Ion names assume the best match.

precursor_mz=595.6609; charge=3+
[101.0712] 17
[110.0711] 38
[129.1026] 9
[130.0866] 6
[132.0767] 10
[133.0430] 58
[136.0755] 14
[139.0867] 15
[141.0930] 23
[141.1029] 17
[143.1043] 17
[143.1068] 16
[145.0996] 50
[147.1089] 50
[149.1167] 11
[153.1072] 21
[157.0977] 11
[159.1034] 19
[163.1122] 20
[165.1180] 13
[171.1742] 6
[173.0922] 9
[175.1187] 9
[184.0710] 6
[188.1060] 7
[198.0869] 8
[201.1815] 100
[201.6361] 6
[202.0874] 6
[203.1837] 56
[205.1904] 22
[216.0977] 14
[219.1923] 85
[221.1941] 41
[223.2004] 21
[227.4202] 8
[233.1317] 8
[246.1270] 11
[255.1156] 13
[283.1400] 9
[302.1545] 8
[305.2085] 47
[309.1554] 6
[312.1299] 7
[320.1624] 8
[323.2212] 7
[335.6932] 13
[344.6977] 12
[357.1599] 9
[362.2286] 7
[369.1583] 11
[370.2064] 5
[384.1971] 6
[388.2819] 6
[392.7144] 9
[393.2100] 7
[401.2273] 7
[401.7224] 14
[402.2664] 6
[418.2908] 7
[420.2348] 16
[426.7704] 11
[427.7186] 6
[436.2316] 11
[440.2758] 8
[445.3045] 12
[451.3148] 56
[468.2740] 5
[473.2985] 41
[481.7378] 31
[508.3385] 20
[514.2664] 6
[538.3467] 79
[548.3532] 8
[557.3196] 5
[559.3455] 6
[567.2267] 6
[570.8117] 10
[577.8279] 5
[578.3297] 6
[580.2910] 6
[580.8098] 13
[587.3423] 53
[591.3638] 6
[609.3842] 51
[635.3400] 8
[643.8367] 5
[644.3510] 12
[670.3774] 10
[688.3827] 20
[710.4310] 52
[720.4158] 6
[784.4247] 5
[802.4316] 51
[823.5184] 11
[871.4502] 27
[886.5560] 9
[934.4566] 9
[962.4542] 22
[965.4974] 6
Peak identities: 133.0430 = C(cam) immonium, 305.2085 = whole tag, 402.2664 = b1, 445.3045 = a2, 451.3148 = y1, 473.2985 = b2, 538.3467 = y2, 559.3455 = a3, 587.3423 = b3, 609.3842 = y3, 670.3774 = b4-H2O, 688.3827 = b4, 710.4310 = y4, 784.4247 = b5-H2O, 802.4316 = b5, 823.5184 = y5, 962.4542 = b6
First choice: [iTRAQ8plex]-PANTNC[Carbamidomethyl]LTASK[iTRAQ8plex], probability 0.99
Modified residues: an iTRAQ 8-plex tag on the N-terminus, carbamidomethylation on C6 and an iTRAQ 8-plex tag on K11
Formula: C61[13C]14H129N21[15N]2O24S
Theoretical neutral mass: 1783.9712 Da
Intensity explained: 32%
Cleavages seen: 10 of 10
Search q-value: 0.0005
Cleavage: one end was not made by the enzyme
Stretches of unproven order: none

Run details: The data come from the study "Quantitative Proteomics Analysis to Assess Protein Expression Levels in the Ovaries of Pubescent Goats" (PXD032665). The sample was sourced from Capra hircus. Proteolysis: trypsin. The mass spectrometer used for acquisition was Q Exactive HF.